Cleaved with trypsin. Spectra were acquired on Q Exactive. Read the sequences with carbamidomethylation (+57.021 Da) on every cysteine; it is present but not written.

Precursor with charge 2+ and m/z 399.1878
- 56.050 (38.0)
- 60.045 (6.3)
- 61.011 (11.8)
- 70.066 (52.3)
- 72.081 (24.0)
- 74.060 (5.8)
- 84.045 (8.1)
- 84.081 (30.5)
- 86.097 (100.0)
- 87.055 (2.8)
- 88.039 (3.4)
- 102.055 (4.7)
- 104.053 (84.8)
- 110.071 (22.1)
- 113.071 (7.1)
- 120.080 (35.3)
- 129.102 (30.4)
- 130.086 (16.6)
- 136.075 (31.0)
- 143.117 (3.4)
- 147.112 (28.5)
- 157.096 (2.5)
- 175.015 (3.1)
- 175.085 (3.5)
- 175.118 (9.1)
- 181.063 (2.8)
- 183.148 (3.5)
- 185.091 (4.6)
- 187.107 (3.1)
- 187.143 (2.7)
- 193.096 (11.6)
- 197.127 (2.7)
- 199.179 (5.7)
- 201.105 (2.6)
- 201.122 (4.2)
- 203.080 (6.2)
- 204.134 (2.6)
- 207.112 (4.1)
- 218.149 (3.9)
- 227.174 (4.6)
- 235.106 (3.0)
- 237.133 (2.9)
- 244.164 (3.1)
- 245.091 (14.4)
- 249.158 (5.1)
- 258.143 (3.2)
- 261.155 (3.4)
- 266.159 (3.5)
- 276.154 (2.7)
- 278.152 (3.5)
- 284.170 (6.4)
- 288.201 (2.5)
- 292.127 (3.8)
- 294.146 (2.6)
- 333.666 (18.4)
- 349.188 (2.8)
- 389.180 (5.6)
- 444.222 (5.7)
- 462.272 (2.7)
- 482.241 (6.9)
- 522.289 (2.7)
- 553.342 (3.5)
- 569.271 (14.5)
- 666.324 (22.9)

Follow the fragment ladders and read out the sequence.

The 2+ precursor ion, m/z 399.1878, has neutral mass 796.361 Da.

For the y series, read from the C-terminus and start from water plus a proton (19.018):
y1 147.112: +128.094 = K
y2 278.152: +131.040 = M
y4 482.241: +204.089 = possibly F + G
y5 569.271: +87.030 = S
y6 666.324: +97.053 = P
MH+ exceeds the last y ion by 131.04, corresponding to M

Combined: MPS<gap 204.089>MK. These steps give only the mass of each gap.

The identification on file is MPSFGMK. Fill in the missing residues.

FG accounts for the 204.089 gap (calc. 204.090).
The whole peptide comes to 796.361 Da, against 796.361 measured.

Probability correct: 0.98
Annotated peaks: 147.112 = y1 | 278.152 = y2 | 482.241 = y4 | 569.271 = y5 | 666.324 = y6 | 333.666 = y6²⁺ | 129.102 = y1-H2O | 130.086 = y1-NH3 | 201.105 = a2 | 292.127 = int(SFG) | 389.180 = int(PSFG) | 60.045 = immonium S | 70.066 = immonium P | 84.081 = immonium K-NH3 | 104.053 = immonium M | 120.080 = immonium F